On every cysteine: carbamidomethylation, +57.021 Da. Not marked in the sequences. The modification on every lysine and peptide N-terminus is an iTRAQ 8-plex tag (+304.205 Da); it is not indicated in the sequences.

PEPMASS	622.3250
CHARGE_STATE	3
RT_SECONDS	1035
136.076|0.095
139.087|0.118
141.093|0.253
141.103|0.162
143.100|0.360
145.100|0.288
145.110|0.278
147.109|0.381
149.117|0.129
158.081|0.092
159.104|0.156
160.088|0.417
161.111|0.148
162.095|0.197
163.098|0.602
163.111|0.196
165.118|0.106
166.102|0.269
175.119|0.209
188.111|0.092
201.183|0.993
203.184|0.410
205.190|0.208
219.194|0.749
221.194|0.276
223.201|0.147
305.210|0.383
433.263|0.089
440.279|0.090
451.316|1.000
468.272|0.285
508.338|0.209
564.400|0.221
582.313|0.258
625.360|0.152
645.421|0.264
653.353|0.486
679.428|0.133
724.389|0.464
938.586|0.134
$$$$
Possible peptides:
1. YGGAAM[Oxidation]NNSDIK - confident, 99%
Elemental formula: C65[13C]14H129N21[15N]2O26S
Precursor error: -4.2 ppm
Matched intensity: 31%
Cleavages seen: 7 of 11
Taxon: Microcystis aeruginosa
Precursor neutral mass: 1863.953 Da
Peak assignments:
| m/z | ion |
|---|---|
| 136.076 | Y immonium |
| 305.210 | whole tag |
| 440.279 | a1 |
| 451.316 | y1 |
| 468.272 | b1 |
| 564.400 | y2 |
| 582.313 | b3 |
| 625.360 | a4 |
| 653.353 | b4 |
| 679.428 | y3 |
| 724.389 | b5 |

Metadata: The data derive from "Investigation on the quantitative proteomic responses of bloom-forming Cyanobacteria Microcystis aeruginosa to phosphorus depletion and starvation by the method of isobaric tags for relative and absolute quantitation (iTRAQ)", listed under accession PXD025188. The sample material stems from Microcystis aeruginosa. The sample: strain: FACHB-905; material: cells; medium: BG-11 with varied phosphorus; time: 7 days; mixed conditions: phosphorus 5.4 mg/L (2 replicates), 0.054 mg/L (3 replicates), 0 mg/L (3 replicates); fraction: SCX fraction 7. Protein digestion was performed with trypsin. The instrument was Q Exactive HF, and the fragmentation method was HCD.